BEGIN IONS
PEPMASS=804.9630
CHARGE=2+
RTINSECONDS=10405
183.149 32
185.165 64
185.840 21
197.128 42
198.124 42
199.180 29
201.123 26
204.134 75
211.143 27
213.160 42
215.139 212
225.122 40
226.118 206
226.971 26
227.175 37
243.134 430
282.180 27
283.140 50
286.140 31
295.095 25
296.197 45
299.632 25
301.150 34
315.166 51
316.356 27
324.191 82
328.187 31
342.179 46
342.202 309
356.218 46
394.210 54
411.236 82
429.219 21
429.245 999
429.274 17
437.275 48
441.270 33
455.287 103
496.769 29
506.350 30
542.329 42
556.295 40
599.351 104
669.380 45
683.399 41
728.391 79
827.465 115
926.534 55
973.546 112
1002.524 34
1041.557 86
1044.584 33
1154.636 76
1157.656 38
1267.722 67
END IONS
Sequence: ELVLLDVVEGIPQGK
Confidence: near certain
Modifications: none
Formula: C73H125N17O23
Precursor error: -1.2 ppm
Share of listed intensity explained: 82%
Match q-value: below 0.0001
Source protein: Malate dehydrogenase (mdh, P80039)
Protein positions: 27-41
Protein's organism: Chlorobaculum tepidum
Precursor neutral mass: 1607.911 Da
Assigned peaks: 183.149 int IP-CO | 185.165 int LV-CO | 198.124 int PQ-CO | 199.180 int LL-CO | 204.134 y2+ | 211.143 int IP | 213.160 int LV | 215.139 a2+ | 225.122 b2-H2O+ | 226.118 int PQ | 227.175 int LL | 243.134 b2+ | 283.140 int PQG | 286.140 int VEG | 315.166 y3-NH3+ | 324.191 b3-H2O+ | 328.187 int LDV | 342.202 b3+ | 411.236 y4-H2O+ | 429.245 y4+ | 437.275 b4-H2O+ | 441.270 int VLLD | 455.287 b4+ | 542.329 y5+ | 599.351 y6+ | 683.399 b6+ | 728.391 y7+ | 827.465 y8+ | 926.534 y9+ | 1041.557 y10+ | 1154.636 y11+ | 1267.722 y12+

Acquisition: Organism of origin: Chlorobaculum tepidum TLS. Experimental condition: material: whole cell lysate; time: 40 hours post incubation. Digestion of the proteins employed trypsin. Which fragmentation method? HCD.